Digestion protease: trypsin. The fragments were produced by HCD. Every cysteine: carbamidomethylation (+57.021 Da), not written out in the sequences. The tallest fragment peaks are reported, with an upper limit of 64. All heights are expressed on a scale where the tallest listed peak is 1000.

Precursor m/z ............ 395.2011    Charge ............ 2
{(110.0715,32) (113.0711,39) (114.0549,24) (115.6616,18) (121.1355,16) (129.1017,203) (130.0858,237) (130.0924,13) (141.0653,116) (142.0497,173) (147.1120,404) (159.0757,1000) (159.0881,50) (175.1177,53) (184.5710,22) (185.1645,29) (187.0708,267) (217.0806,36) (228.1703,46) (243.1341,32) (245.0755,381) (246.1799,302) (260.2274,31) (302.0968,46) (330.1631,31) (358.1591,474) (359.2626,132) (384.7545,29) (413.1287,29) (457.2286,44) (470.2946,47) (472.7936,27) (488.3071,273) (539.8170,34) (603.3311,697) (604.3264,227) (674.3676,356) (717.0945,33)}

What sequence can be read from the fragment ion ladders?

From precursor m/z 395.2011 and charge 2+, the neutral mass comes to 788.388 Da.

y ladder, starting at 19.018 for water plus a proton, read from the C-terminus:
y1 147.1120: +128.0942 = K
y2 246.1799: +99.0679 = V
y3 359.2626: +113.0827 = L/I
y4 488.3071: +129.0445 = E
y5 603.3311: +115.0240 = D
y6 674.3676: +71.0365 = A
From the last y ion up to MH+: 115.03 = perhaps D

b series, N-terminal end first, starting from the mass of a proton (1.007):
b(n) 187.0708: +186.0635 = a gap consistent with W, or A + D, or E + G
b(n) 302.0968: +115.0260 = D

Partial sequence: [115.03 Da]ADELVK. Leu and Ile weigh the same, so both are written L.

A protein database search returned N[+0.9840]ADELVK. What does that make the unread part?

N[+0.9840] accounts for the 115.03 gap (calc. 115.027).
The whole peptide comes to 788.392 Da, against 788.388 measured.

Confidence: very high, 99%
Ion assignments:
129.1017,y_1-H2O
130.0858,y_1-NH3
147.1120,y_1
159.0757,a_2
187.0708,b_2
217.0806,internal-DE-CO
228.1703,y_2-H2O
243.1341,internal-EL
245.0755,internal-DE
246.1799,y_2
302.0968,b_3
358.1591,internal-DEL
359.2626,y_3
413.1287,b_4-H2O
457.2286,internal-DELV
470.2946,y_4-H2O
488.3071,y_4
603.3311,y_5
674.3676,y_6